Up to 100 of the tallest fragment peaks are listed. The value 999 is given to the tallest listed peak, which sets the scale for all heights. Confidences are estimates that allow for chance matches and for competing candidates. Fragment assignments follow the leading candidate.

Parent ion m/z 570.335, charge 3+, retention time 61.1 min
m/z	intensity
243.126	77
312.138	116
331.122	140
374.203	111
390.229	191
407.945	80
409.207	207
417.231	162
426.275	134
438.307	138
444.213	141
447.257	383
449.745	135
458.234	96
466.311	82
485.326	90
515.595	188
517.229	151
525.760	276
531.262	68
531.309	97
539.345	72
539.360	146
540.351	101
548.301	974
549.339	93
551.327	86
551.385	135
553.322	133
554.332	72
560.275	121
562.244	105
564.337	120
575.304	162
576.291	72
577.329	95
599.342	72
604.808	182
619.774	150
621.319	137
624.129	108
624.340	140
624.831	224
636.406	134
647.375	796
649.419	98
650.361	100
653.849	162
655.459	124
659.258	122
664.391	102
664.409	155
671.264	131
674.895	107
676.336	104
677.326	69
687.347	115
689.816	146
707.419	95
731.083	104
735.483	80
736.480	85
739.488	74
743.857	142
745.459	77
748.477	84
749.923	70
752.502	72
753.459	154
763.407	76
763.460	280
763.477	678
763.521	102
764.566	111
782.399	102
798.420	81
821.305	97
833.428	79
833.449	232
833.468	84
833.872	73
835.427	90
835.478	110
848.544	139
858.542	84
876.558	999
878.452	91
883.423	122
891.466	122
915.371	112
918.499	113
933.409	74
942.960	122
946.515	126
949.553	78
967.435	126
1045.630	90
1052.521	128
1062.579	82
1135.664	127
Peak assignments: 390.23 [y(4)]; 417.23 [y(8)²⁺]; 438.31 [int. KPLV]; 447.26 [y(5)]; 548.30 [y(6)]; 551.33 [b(5)]; 564.34 [precursor-H2O³⁺]; 636.41 [a(6)]; 647.38 [y(7)]; 664.41 [b(6)]; 735.48 [a(7)]; 745.46 [b(7)-H2O]; 763.48 [b(7)]; 833.45 [y(8)]; 858.54 [b(8)-H2O]; 876.56 [b(8)]
Plausible peptides:
#1 [Gln->pyro-Glu]-QITKPLVIWVTGTAAK - 99%
Measured neutral mass: 1707.983 Da
Residues the ladder does not order: Q1-P5, T13-K16

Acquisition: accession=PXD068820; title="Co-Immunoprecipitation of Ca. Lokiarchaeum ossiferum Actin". The sample was taken from Candidatus Lokiarchaeum ossiferum. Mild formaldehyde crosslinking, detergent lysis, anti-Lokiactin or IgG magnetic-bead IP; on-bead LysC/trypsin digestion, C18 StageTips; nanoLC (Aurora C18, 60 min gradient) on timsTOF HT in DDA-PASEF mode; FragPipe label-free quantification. Sample conditions: material: formaldehyde-crosslinked cell lysate; treatment: IgG beads (control); extract: immunoprecipitation, on-bead digest. The digesting enzyme was trypsin. MS instrument: timsTOF HT.